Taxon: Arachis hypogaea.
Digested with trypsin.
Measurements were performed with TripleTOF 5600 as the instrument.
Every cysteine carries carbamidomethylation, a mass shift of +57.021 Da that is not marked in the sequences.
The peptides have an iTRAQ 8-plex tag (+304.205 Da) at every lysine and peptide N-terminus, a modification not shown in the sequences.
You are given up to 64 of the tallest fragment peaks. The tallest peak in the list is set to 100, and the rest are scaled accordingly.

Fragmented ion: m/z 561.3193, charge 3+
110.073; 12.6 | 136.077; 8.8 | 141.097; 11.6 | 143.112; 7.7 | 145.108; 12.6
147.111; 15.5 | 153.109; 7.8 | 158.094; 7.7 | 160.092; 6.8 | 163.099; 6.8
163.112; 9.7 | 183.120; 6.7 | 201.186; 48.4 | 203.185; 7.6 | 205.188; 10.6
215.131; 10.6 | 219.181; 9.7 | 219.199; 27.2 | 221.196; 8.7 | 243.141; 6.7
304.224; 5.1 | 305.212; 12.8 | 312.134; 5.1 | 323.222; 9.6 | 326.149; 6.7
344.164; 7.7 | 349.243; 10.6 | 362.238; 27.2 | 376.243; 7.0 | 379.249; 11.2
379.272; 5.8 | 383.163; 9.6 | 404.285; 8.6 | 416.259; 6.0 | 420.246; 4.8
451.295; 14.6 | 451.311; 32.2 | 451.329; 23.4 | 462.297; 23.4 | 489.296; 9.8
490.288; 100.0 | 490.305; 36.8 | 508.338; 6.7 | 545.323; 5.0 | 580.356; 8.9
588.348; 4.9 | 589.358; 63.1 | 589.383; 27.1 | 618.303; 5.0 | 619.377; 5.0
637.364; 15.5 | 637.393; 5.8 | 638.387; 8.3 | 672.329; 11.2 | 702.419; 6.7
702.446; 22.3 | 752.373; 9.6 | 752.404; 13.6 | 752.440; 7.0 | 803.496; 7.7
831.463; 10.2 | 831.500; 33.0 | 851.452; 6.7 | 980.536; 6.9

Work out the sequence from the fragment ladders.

Precursor at m/z 561.3193 and 3+, hence neutral mass 1680.936 Da.

y ions in order from the C-terminus, measured from water plus a proton (19.018):
y1 451.311: +432.293 = K(+304.21)
y2 580.356: +129.045 = E
y3 637.393: +57.037 = G
y4 752.404: +115.011 = D
From the end of the y ladder to the whole peptide (MH+): 929.54 = a stretch of undetermined residues

With a proton (1.007) as the starting point, the b ladder from the N-terminus reads:
b1 362.238: +361.231 = G with the terminal +304.21
b2 490.288: +128.050 = Q
b3 589.358: +99.070 = V
b4 702.446: +113.088 = L/I
b5 831.500: +129.054 = E

b 831.500 plus y 752.404 differs from the neutral mass plus two protons by 99.05 = V

The peptide comes out as GQVLEVDGEK, calculated mass 1680.951 Da. The masses do not tell L from I, so that choice is not read from the ladders.

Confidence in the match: very strong, 99%
Matched peaks: 490.288 (b2) | 589.358 (b3) | 831.500 (b5) | 451.311 (y1) | 362.238 (b1) | 462.297 (a2) | 702.446 (b4) | 752.404 (y4) | 305.212 (whole tag) | 580.356 (y2) | 803.496 (a5) | 980.536 (y6) | 637.393 (y3) | 619.377 (y3-H2O)